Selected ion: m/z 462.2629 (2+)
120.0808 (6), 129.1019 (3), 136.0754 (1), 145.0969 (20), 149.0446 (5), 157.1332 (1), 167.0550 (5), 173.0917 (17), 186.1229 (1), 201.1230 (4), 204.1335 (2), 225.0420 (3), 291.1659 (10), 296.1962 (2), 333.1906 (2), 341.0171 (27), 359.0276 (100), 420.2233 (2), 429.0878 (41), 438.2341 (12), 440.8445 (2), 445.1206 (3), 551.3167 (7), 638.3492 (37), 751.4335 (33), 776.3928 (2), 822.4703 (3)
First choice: TAISIFSGK (0.99)
Elemental formula: C42H70N10O13 | Mass error: -1.2 ppm | Bond coverage: 7 of 8 | Order not shown by the fragments: G8-K9
Peak labels: [(120.0808, "imm F"), (129.1019, "y1-H2O"), (145.0969, "a2"), (173.0917, "b2"), (186.1229, "y2-H2O"), (201.1230, "int(IS)"), (204.1335, "y2"), (291.1659, "y3"), (420.2233, "y4-H2O"), (438.2341, "y4"), (551.3167, "y5"), (638.3492, "y6"), (751.4335, "y7"), (822.4703, "y8")]

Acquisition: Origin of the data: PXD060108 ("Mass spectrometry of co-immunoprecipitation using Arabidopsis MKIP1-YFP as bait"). Taxon: Arabidopsis thaliana. Co-immunoprecipitation with anti-YFP beads coupled to shotgun proteomics was used to identify proteins bound to the plastid protein MKIP1 in Arabidopsis lines expressing MKIP1-YFP, with untransformed wild-type (Col-0) plants as controls. Three independent experiments with multiple replicate plants were analysed separately. Experimental condition: strain: Col-0; extract: anti-YFP co-immunoprecipitate. For digestion, trypsin was used. Instrument = Q Exactive. Fragments with a clear isotope pattern were recalculated as singly charged ions.